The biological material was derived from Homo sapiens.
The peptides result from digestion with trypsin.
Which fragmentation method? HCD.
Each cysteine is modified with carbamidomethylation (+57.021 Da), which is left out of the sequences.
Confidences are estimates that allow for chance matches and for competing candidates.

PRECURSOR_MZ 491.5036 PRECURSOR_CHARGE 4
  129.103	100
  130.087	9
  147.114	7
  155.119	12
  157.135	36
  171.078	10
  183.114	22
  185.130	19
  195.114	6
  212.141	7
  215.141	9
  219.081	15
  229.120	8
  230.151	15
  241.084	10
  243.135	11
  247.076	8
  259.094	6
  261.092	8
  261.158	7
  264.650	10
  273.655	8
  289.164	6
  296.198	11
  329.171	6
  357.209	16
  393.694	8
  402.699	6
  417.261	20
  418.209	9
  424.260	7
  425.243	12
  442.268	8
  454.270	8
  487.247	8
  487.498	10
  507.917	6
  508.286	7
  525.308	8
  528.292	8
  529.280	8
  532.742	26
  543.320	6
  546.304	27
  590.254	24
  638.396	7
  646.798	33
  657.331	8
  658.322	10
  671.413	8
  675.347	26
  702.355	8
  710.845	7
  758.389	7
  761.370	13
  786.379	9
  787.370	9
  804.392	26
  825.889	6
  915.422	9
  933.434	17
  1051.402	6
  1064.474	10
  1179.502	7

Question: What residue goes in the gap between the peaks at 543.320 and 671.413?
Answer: The interval measures 128.093 and matches lysine (K), residue mass 128.095.

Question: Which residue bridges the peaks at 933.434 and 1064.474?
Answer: Difference 131.040, in line with methionine (M) (residue mass 131.040).

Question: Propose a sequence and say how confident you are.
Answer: KALETKLDMEEEERNK (99%)

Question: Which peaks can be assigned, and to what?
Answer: 129.10 -> y1-H2O | 157.14 -> int AL-CO | 646.80 -> y10^2 | 546.30 -> y4 | 532.74 -> y8^2 | 675.35 -> y5 | 804.39 -> y6 | 590.25 -> y9^2 | 183.11 -> b2-NH3 | 417.26 -> y3 | 185.13 -> int AL | 933.43 -> y7 | 219.08 -> int DM-CO | 230.15 -> int TK | 761.37 -> y12^2 | 425.24 -> b4-NH3 | 243.14 -> int LE | 296.20 -> b3-NH3 | 1064.47 -> y8 | 658.32 -> y5-NH3 | 264.65 -> y4-H2O^2 | 487.50 -> prec-NH3^4 M+1 | 241.08 -> int EE-H2O | 787.37 -> y6-NH3 | 786.38 -> y6-H2O | 215.14 -> int LE-CO | 915.42 -> y7-H2O | 130.09 -> y1-NH3 | 229.12 -> int LD | 529.28 -> y4-NH3 | 525.31 -> b5-H2O | 261.09 -> int ME | 442.27 -> b4 | 528.29 -> y4-H2O | 273.66 -> y4^2 | 393.69 -> y6-H2O^2 | 657.33 -> y5-H2O | 247.08 -> int DM | 671.41 -> b6 | 487.25 -> prec-NH3^4 | 212.14 -> int TK-H2O | 424.26 -> b4-H2O | 710.85 -> y11^2 | 1179.50 -> y9 | 147.11 -> y1 | 261.16 -> y2 | 329.17 -> y5-H2O^2 | 402.70 -> y6^2 | 259.09 -> int EE | 543.32 -> b5 | 507.92 -> y12^3 | 825.89 -> y13^2

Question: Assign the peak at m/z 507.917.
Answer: The peak at m/z 507.917 comes from y12^3, that is, the last 12 residues (TKLDMEEEERNK), charge 3+.